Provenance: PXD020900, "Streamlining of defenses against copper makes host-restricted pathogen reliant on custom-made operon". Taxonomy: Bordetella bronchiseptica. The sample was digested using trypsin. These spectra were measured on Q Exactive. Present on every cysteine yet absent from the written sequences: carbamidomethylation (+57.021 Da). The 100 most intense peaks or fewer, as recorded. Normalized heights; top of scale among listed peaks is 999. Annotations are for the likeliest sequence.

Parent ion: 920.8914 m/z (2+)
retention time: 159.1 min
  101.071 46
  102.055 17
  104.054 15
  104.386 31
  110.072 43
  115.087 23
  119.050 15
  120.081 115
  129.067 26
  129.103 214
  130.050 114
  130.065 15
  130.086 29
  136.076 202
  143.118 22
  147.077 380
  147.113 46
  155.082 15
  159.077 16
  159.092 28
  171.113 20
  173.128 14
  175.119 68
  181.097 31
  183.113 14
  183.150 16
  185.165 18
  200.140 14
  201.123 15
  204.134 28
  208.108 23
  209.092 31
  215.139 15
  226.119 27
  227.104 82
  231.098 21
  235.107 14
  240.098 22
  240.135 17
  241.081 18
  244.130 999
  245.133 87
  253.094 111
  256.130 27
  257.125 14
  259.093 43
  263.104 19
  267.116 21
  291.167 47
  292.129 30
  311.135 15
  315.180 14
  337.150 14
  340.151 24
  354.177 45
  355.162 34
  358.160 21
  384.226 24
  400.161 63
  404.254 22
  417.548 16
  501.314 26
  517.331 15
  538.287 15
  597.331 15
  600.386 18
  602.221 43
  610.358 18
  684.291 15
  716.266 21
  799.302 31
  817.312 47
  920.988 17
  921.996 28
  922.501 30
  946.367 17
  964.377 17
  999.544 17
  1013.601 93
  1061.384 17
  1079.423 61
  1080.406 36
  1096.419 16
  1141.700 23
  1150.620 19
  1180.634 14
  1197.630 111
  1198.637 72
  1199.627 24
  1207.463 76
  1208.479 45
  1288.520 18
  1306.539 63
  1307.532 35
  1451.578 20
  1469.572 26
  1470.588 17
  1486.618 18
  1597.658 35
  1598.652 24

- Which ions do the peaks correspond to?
  244.130 [y2], 147.077 [y1], 136.076 [imm. Y], 120.081 [imm. F], 130.050 [y1-NH3], 253.094 [b2], 245.133 [y2 isotope], 227.104 [y2-NH3], 1207.463 [b11], 400.161 [b3], 1306.539 [b12], 817.312 [b8], 101.071 [imm. Q], 354.177 [y3-H2O], 602.221 [b5], 110.072 [imm. H], 1307.532 [b12 isotope], 1597.658 [b14], 355.162 [y3-NH3], 799.302 [b8-H2O], 292.129 [YQ internal], 226.119 [y2-H2O], 129.067 [y1-H2O], 1598.652 [b14 isotope], 716.266 [b7], 1451.578 [b13-H2O], 263.104 [FD internal], 1288.520 [b12-H2O], 964.377 [b9], 946.367 [b9-H2O], 159.077 [GT internal], 235.107 [FS internal]

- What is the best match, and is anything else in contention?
  DHFSDGGTFDQVYQPQ
Match confidence: high

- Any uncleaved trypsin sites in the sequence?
  None were missed.